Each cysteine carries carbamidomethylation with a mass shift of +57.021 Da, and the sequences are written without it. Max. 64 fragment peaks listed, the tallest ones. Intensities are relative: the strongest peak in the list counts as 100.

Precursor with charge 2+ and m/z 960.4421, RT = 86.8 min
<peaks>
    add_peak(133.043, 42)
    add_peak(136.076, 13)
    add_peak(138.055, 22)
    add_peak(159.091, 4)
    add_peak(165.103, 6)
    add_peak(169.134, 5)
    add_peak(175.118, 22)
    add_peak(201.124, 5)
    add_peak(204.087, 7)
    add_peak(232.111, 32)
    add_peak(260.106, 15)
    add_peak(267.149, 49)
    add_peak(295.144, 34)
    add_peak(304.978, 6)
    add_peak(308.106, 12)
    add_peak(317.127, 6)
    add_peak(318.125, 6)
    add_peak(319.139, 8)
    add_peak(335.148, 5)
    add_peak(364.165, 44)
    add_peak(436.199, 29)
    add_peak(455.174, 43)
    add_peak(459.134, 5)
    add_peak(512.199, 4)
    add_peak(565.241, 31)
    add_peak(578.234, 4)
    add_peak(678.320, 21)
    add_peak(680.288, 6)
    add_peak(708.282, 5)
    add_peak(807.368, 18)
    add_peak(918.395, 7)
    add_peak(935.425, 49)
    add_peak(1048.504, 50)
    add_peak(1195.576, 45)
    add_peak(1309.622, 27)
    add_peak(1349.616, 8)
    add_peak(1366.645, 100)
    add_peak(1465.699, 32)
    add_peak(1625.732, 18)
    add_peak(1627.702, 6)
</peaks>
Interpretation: FFCVGNFIQEIETCR (99%)
Modifications: only the fixed ones; Chemical formula: C85H126N22O25S2; Precursor mass error: -0.5 ppm; Matched intensity: 84%; Bond coverage: 13 of 14; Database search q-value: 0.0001; Protein match: Peptidase S1 domain-containing protein (DPMN_149688, A0A9D4FGA7); Organism: Dreissena polymorpha; Measured neutral mass: 1918.870 Da; Order taken from the database: none
Marked peaks: 175.12 = y1 | 335.15 = y2 | 436.20 = y3 | 565.24 = y4 | 678.32 = y5 | 807.37 = y6 | 935.43 = y7 | 1048.50 = y8 | 1195.58 = y9 | 1309.62 = y10 | 1366.65 = y11 | 1465.70 = y12 | 1625.73 = y13 | 295.14 = b2 | 455.17 = b3 | 318.13 = y2-NH3 | 918.40 = y7-NH3 | 1349.62 = y11-NH3 | 708.28 = b6-NH3 | 267.15 = a2 | 232.11 = internal CV-CO | 260.11 = internal CV | 308.11 = internal FC | 317.13 = internal CVG | 319.14 = internal GNF | 133.04 = imm. C(cam)

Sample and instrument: The biological material was derived from Dreissena polymorpha. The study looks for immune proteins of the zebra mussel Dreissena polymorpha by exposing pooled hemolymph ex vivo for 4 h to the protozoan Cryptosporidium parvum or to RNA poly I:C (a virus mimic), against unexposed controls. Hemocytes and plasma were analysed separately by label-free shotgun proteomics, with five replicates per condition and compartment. Digested with trypsin. The data come from Q Exactive HF.